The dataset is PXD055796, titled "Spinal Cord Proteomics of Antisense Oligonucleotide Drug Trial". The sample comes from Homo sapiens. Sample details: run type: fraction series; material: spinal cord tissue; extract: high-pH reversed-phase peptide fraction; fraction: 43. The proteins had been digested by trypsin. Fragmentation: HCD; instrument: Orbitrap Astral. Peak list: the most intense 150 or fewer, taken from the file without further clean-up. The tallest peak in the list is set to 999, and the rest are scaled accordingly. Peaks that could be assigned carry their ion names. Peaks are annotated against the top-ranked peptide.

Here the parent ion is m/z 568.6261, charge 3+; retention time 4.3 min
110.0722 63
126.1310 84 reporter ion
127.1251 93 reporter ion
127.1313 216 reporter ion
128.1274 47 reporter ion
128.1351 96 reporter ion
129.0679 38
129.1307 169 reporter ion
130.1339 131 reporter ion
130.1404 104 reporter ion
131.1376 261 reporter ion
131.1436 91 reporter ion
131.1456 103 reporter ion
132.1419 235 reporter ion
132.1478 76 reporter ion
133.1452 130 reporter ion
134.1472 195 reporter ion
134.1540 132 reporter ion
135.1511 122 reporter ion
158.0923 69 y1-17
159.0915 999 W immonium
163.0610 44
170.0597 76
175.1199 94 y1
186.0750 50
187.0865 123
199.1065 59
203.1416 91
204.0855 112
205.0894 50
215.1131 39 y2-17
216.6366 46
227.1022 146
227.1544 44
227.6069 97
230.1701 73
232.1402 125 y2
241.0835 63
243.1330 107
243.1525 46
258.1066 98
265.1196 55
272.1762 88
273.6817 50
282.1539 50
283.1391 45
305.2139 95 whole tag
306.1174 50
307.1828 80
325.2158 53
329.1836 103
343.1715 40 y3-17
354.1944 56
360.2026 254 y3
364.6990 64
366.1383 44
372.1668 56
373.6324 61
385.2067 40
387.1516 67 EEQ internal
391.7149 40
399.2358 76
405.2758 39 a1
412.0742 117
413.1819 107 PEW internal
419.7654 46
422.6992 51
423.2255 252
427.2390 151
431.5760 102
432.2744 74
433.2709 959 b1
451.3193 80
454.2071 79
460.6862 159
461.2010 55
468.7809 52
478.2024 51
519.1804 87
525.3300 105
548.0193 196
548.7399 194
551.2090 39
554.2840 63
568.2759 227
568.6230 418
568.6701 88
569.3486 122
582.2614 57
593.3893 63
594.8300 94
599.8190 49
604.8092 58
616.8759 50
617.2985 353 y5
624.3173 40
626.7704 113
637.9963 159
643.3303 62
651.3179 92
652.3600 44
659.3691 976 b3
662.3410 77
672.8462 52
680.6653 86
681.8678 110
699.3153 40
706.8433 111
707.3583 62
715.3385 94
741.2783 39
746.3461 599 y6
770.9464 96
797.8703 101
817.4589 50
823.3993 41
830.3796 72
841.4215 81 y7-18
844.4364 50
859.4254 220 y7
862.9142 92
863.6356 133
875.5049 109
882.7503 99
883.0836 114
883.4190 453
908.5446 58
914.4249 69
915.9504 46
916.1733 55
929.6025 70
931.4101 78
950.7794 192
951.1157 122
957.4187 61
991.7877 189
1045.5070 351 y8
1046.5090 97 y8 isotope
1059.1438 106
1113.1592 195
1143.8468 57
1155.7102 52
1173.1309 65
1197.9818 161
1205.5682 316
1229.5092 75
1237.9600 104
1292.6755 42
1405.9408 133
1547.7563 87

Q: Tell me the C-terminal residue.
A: R (arginine).

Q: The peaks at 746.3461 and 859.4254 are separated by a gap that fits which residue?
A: Gap 113.0793: leucine or isoleucine (L/I), residue mass 113.0841.

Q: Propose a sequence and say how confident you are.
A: (+304.21)-QPEWLEEQQGR
Estimated confidence: 99%